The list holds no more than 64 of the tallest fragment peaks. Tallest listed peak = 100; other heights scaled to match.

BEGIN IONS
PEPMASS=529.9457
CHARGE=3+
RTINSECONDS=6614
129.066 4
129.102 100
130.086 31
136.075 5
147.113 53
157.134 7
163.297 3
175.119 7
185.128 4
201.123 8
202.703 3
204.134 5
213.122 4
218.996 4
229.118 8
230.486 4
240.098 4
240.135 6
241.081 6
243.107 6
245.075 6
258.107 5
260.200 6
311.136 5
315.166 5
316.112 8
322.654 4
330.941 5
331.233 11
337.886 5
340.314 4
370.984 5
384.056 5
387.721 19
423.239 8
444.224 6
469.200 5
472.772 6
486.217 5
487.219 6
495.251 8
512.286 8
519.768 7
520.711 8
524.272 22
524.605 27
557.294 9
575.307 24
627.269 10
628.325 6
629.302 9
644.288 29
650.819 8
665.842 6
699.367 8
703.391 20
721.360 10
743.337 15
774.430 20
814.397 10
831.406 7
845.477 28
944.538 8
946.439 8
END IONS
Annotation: 147.113 y1; 260.200 y2; 331.233 y3; 575.307 y5; 703.391 y6; 774.430 y7; 387.721 y7++; 845.477 y8; 423.239 y8++; 944.538 y9; 472.772 y9++; 665.842 y12++; 644.288 b5; 322.654 b5++; 814.397 b7; 629.302 b11++; 721.360 b13++; 129.102 y1-H2O; 130.086 y1-NH3; 557.294 y5-H2O; 240.135 b2-H2O; 627.269 b5-NH3; 524.272 prec-NH3+++; 157.134 int(AL-CO); 185.128 int(AL); 201.123 int(EV-CO); 229.118 int(EV); 240.098 int(EQ-H2O); 245.075 int(ED); 258.107 int(EQ); 316.112 int(EDA); 486.217 int(QEEV); 524.605 prec-NH3+++ isotope
Sequence: KEQEEVAAKEDALK (prob. 99%)
Precursor error: +0.1 ppm
Cleavages seen: 9 of 13
Observed mass: 1586.815 Da
Order not shown by the fragments: K1-E2, Q3-E5, E10-D11

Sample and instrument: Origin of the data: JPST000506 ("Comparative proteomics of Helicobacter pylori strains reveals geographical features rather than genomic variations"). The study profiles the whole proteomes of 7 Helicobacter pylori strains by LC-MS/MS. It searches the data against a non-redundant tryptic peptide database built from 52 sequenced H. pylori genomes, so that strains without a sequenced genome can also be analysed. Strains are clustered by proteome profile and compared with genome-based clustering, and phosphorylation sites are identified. Conditions of this sample: organism: Helicobacter pylori. Enzyme: trypsin.